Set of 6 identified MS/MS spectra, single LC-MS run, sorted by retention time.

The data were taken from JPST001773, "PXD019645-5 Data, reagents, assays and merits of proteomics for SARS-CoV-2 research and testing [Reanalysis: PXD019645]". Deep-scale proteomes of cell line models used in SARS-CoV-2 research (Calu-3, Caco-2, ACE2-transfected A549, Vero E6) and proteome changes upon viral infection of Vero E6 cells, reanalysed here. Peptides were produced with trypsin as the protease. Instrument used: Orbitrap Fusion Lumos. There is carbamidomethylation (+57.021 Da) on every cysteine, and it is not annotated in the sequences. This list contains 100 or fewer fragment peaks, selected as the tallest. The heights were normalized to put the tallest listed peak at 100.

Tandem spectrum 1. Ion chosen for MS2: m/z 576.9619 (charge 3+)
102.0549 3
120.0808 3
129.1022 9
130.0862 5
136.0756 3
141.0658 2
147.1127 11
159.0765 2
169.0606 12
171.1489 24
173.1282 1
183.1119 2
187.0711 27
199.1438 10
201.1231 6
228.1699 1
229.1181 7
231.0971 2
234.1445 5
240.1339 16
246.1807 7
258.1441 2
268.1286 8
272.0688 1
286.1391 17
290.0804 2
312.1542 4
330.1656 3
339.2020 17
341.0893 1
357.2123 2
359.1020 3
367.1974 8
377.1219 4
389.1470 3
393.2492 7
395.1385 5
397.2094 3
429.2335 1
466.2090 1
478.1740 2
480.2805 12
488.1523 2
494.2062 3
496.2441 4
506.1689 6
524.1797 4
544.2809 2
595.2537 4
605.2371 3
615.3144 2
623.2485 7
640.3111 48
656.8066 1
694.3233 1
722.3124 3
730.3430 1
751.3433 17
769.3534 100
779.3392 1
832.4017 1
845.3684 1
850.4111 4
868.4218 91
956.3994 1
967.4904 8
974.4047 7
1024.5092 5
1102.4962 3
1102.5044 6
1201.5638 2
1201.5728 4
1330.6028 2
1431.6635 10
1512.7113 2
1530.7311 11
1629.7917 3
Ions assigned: 147.1127 (y1+ +K) | 234.1445 (y2+ +S) | 397.2094 (y3+ +Y) | 544.2809 (y4+ +F) | 615.3144 (y5+ +A) | 730.3430 (y6+ +D) | 845.3684 (y7+ +D) | 974.4047 (y8+ +E) | 1102.5044 (y9+ +K) | 1201.5728 (y10+ +V) | 1330.6028 (y11+ +E) | 1431.6635 (y12+ +T) | 1530.7311 (y13+ +V) | 1629.7917 (y14+ +V) | 199.1438 (b2+ +VV) | 129.1022 (y1-H2O+) | 130.0862 (y1-NH3+) | 956.3994 (y8-H2O+) | 656.8066 (y11-H2O++) | 1512.7113 (y13-H2O+) | 171.1489 (a2+) | 102.0549 (imm(E)) | 120.0808 (imm(F)) | 136.0756 (imm(Y))
Sequences that fit:
1. VVVTEVKEDDAFYSK (confidence 0.99)
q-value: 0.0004

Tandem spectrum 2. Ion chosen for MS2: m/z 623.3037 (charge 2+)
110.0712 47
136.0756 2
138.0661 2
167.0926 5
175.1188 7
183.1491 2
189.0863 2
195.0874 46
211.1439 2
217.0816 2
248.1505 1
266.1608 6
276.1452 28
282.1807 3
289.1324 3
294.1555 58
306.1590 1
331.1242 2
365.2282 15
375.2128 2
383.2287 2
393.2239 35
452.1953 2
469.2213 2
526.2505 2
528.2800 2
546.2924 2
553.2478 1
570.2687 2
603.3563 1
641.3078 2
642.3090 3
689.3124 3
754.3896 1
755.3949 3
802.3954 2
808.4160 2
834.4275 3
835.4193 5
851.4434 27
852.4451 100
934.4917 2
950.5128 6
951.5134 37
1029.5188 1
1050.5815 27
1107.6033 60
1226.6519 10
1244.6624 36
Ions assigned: 526.2505 (y4+) | 689.3124 (y5+ +Y) | 802.3954 (y6+ +I) | 1029.5188 (y8+ +NL) | 217.0816 (b2+ +SE) | 331.1242 (b3+ +N) | 189.0863 (a2+) | 136.0756 (imm(Y))
Sequences that fit:
1. SENLIYTYDK (confidence 0.90)
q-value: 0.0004

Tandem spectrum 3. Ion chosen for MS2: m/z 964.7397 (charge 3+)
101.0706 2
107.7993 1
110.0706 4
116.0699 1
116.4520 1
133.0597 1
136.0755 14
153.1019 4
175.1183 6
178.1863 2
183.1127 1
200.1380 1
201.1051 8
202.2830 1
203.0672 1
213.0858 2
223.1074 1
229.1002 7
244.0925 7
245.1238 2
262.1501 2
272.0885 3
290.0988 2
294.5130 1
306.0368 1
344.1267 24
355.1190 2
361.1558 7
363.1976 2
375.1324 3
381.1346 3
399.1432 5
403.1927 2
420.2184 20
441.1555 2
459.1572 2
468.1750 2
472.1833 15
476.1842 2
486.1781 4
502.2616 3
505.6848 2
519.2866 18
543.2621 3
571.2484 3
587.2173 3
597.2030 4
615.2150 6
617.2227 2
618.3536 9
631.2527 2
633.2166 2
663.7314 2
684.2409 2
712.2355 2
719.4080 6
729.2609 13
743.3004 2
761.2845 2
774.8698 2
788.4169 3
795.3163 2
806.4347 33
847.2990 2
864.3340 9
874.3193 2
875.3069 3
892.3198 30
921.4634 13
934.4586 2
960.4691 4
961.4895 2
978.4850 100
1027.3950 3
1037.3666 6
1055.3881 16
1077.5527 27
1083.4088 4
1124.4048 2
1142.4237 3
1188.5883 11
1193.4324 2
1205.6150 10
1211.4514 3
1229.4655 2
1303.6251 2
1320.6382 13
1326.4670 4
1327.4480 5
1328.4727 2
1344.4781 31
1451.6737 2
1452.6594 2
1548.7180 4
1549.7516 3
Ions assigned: 175.1183 (y1+ +R) | 262.1501 (y2+ +S) | 363.1976 (y3+ +T) | 420.2184 (y4+ +G) | 519.2866 (y5+ +V) | 618.3536 (y6+ +V) | 719.4080 (y7+ +T) | 806.4347 (y8+ +S) | 921.4634 (y9+ +D) | 978.4850 (y10+ +G) | 1077.5527 (y11+ +V) | 1205.6150 (y12+ +Q) | 1320.6382 (y13+ +D) | 1451.6737 (y14+ +M) | 1548.7180 (y15+ +P) | 774.8698 (y15++) | 399.1432 (b3+ +CTH) | 486.1781 (b4+ +S) | 615.2150 (b5+ +E) | 729.2609 (b6+ +N) | 892.3198 (b7+ +Y) | 1055.3881 (b8+ +Y) | 1142.4237 (b9+ +S) | 1229.4655 (b10+ +S) | 1344.4781 (b11+ +D) | 245.1238 (y2-NH3+) | 403.1927 (y4-NH3+) | 502.2616 (y5-NH3+) | 788.4169 (y8-H2O+) | 960.4691 (y10-H2O+) | 1188.5883 (y12-NH3+) | 1303.6251 (y13-NH3+) | 381.1346 (b3-H2O+) | 597.2030 (b5-H2O+) | 712.2355 (b6-NH3+) | 874.3193 (b7-H2O+) | 875.3069 (b7-NH3+) | 1037.3666 (b8-H2O+) | 1124.4048 (b9-H2O+) | 1211.4514 (b10-H2O+) | 1326.4670 (b11-H2O+) | 1327.4480 (b11-NH3+) | 663.7314 (b11-H2O++) | 864.3340 (a7+) | 1027.3950 (a8+) | 201.1051 (int(PM-CO)) | 203.0672 (int(SD)) | 213.0858 (int(DP)) | 229.1002 (int(PM)) | 244.0925 (int(EN)) | 272.0885 (int(SSD-H2O)) | 290.0988 (int(SSD)) | 344.1267 (int(DPM)) | 375.1324 (int(MDQ)) | 459.1572 (int(DPMD)) | 472.1833 (int(PMDQ)) | 101.0706 (imm(Q)) | 110.0706 (imm(H)) | 136.0755 (imm(Y))
Sequences that fit:
1. CTHSENYYSSDPMDQVGDSTVVGTSR (confidence 0.99)
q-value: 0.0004

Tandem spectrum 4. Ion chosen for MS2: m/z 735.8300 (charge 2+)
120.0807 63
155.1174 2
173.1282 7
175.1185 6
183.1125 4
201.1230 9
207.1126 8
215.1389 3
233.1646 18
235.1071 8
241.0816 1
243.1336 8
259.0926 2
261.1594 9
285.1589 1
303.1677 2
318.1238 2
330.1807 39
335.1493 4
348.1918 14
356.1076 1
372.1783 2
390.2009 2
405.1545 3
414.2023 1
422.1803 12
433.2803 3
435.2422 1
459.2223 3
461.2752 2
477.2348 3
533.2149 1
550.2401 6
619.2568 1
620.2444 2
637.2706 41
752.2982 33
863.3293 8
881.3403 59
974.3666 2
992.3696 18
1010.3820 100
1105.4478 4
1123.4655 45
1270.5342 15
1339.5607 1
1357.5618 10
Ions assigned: 175.1185 (y1+ +R) | 335.1493 (y2+ +C) | 422.1803 (y3+ +S) | 550.2401 (y4+ +Q) | 637.2706 (y5+ +S) | 752.2982 (y6+ +D) | 881.3403 (y7+ +E) | 1010.3820 (y8+ +E) | 1123.4655 (y9+ +L) | 1270.5342 (y10+ +F) | 1357.5618 (y11+ +S) | 201.1230 (b2+ +LS) | 348.1918 (b3+ +F) | 461.2752 (b4+ +L) | 318.1238 (y2-NH3+) | 405.1545 (y3-NH3+) | 533.2149 (y4-NH3+) | 619.2568 (y5-H2O+) | 620.2444 (y5-NH3+) | 863.3293 (y7-H2O+) | 992.3696 (y8-H2O+) | 1105.4478 (y9-H2O+) | 1339.5607 (y11-H2O+) | 183.1125 (b2-H2O+) | 330.1807 (b3-H2O+) | 173.1282 (a2+) | 433.2803 (a4+) | 207.1126 (int(SF-CO)) | 215.1389 (int(LE-CO)) | 233.1646 (int(FL-CO)) | 235.1071 (int(SF)) | 241.0816 (int(EE-H2O)) | 243.1336 (int(LE)) | 259.0926 (int(EE)) | 261.1594 (int(FL)) | 372.1783 (int(LEE)) | 390.2009 (int(FLE)) | 477.2348 (int(SFLE)) | 120.0807 (imm(F))
Sequences that fit:
1. LSFLEEDSQSCR (confidence 0.99)
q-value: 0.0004

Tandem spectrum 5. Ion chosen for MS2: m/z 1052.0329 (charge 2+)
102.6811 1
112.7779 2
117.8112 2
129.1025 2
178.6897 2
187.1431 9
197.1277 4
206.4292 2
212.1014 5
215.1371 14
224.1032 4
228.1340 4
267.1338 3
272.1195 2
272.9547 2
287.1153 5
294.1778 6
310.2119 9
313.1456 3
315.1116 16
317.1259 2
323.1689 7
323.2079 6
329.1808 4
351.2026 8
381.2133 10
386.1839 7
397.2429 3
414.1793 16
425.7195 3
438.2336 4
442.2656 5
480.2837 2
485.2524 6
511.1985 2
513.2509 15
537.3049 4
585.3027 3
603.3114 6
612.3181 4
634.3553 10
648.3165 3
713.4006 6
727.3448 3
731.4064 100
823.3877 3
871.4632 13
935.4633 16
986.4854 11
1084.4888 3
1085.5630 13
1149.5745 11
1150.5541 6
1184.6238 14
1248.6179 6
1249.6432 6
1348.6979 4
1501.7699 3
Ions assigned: 294.1778 (y2+ +FK) | 381.2133 (y3+ +S) | 480.2837 (y4+ +V) | 537.3049 (y5+ +G) | 634.3553 (y6+ +P) | 731.4064 (y7+ +P) | 935.4633 (y9+ +GM(ox)) | 1149.5745 (y11+ +VD) | 1248.6179 (y12+ +V) | 215.1371 (b2+ +IT) | 442.2656 (b4+ +IN) | 129.1025 (y1-H2O+) | 713.4006 (y7-H2O+) | 871.4632 (y9-CH4SO+) | 1085.5630 (y11-CH4SO+) | 1184.6238 (y12-CH4SO+) | 986.4854 (y19-H2O++) | 197.1277 (b2-H2O+) | 310.2119 (b3-H2O+) | 187.1431 (a2+) | 212.1014 (int(NP)) | 228.1340 (int(IN)) | 315.1116 (int(PGC)) | 317.1259 (int(GCV)) | 329.1808 (int(TIN)) | 351.2026 (int(PPGV)) | 414.1793 (int(PGCV)) | 438.2336 (int(PPGVS)) | 513.2509 (int(PGCVV)) | 585.3027 (int(PPGVSF)) | 612.3181 (int(PGCVVV))
Sequences that fit:
1. ITINPGCVVVDGM(ox)PPGVSFK (confidence 0.99)
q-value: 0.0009

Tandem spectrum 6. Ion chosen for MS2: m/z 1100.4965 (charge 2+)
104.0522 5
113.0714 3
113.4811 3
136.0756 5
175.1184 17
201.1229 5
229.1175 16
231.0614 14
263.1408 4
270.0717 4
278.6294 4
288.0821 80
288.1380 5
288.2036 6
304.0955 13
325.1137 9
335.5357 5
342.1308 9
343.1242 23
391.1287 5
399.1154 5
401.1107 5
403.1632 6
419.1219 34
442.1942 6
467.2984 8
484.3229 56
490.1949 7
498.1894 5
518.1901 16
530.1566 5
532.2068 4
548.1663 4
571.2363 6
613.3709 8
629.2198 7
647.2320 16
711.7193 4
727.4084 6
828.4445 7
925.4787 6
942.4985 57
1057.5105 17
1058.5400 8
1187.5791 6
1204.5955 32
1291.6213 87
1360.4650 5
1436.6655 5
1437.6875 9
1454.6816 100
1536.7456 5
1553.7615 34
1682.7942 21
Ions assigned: 175.1184 (y1+ +R) | 288.2036 (y2+ +L) | 1057.5105 (y9+) | 1204.5955 (y10+ +F) | 1291.6213 (y11+ +S) | 1454.6816 (y12+ +Y) | 1553.7615 (y13+ +V) | 1682.7942 (y14+ +E) | 231.0614 (b2+ +DD) | 288.0821 (b3+ +G) | 419.1219 (b4+ +M) | 518.1901 (b5+ +V) | 647.2320 (b6+ +E) | 1187.5791 (y10-NH3+) | 1436.6655 (y12-H2O+) | 1536.7456 (y13-NH3+) | 270.0717 (b3-H2O+) | 401.1107 (b4-H2O+) | 629.2198 (b6-H2O+) | 391.1287 (a4+) | 490.1949 (a5+) | 201.1229 (int(VE-CO)) | 229.1175 (int(VE)) | 263.1408 (int(VY)) | 288.1380 (int(GMV)) | 304.0955 (int(DGM)) | 403.1632 (int(DGMV)) | 104.0522 (imm(M)) | 136.0756 (imm(Y))
Sequences that fit:
1. DDGMVEVYSFENANEP(ox)VLR (confidence 0.99)